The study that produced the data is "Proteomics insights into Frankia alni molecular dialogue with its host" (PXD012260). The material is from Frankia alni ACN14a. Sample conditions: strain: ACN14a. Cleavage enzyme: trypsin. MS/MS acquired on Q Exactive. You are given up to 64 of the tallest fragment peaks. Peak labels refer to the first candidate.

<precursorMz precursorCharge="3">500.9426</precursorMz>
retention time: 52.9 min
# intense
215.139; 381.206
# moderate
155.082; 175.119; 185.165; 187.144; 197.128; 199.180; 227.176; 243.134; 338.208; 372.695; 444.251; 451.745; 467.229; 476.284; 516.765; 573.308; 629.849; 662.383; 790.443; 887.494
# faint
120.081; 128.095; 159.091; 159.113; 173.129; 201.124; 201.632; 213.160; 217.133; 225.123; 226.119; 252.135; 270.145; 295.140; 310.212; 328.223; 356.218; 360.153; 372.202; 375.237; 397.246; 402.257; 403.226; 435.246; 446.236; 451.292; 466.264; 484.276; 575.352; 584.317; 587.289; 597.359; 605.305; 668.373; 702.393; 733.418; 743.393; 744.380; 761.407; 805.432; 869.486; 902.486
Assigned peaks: 175.12 -> y1 | 402.26 -> y3 | 201.63 -> y3^2+ | 761.41 -> y6 | 381.21 -> y6^2+ | 467.23 -> y8^2+ | 516.77 -> y9^2+ | 573.31 -> y10^2+ | 629.85 -> y11^2+ | 243.13 -> b2 | 356.22 -> b3 | 743.39 -> y6-H2O | 744.38 -> y6-NH3 | 372.20 -> y6-H2O^2+ | 372.70 -> y6-NH3^2+ | 225.12 -> b2-H2O | 338.21 -> b3-H2O | 451.29 -> b4-H2O | 215.14 -> a2 | 328.22 -> a3 | 185.17 -> int LV-CO | 199.18 -> int LI-CO | 213.16 -> int LV | 227.18 -> int LI | 360.15 -> int DPF | 120.08 -> immonium F
Match: ELILVGDPFDARR
Estimated probability: 99%
Mods: none
Theoretical neutral mass: 1499.8096 Da
Precursor error: -2.4 ppm
Matched intensity: 65%
Bonds covered: 7 of 12
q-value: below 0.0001
Protein's organism: Frankia alni
Observed mass: 1499.806 Da
Residues the ladder does not order: E1-L2, G6-D7, P8-D10, A11-R12
Another precursor seems to contribute: TLLSSIPGASVTSIR, 3+, precursor 501.29. Ions: 375.24 -> y3 | 476.28 -> y4 | 575.35 -> y5 | 662.38 -> y6 | 733.42 -> y7 | 790.44 -> y8 | 887.49 -> y9